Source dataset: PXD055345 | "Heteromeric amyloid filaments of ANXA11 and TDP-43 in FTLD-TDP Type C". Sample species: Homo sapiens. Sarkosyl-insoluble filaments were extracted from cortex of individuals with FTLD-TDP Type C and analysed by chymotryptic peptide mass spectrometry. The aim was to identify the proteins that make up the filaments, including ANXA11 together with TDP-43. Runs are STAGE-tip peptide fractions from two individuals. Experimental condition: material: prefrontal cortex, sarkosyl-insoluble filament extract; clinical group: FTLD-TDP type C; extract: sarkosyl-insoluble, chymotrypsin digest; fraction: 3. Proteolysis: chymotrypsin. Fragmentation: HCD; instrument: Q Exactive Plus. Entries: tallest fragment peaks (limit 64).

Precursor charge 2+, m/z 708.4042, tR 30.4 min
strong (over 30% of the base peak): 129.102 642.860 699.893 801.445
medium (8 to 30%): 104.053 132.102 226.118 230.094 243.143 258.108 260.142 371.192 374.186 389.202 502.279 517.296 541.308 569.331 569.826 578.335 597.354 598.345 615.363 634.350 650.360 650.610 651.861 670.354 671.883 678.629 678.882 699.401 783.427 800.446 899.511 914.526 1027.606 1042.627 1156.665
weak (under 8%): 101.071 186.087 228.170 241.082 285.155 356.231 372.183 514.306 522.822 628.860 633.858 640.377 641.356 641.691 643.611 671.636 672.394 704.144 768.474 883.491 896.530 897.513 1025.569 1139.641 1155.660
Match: MKNKIGQVKQEL - high, 99%
Calculated mass: 1414.7966 Da; Precursor mass error: -2.0 ppm; Share of listed intensity explained: 63%; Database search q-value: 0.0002; Order not shown by the fragments: M1-K2, G6-Q7
What each peak is: 642.860 b11(2+); 801.445 y7; 699.893 precursor-NH3(2+); 578.335 b10(2+); 517.296 y4; 899.511 b8; 260.142 b2; 1156.665 y10; 371.192 y3-H2O; 615.363 b5; 914.526 y8; 374.186 b3; 1027.606 b9; 502.279 b4; 132.102 y1; 1042.627 y9; 597.354 b5-H2O; 569.826 b10-NH3(2+); 699.401 precursor-H2O(2+); 634.350 b11-NH3(2+); 243.143 int. KN; 569.331 b10-H2O(2+); 389.202 y3; 104.053 imm. M; 258.108 int. QE; 800.446 b7; 228.170 int. VK; 285.155 int. GQV; 514.306 b9(2+); 186.087 int. GQ; 356.231 int. NKI; 1139.641 y10-NH3; 633.858 b11-H2O(2+); 1155.660 b10; 101.071 imm. Q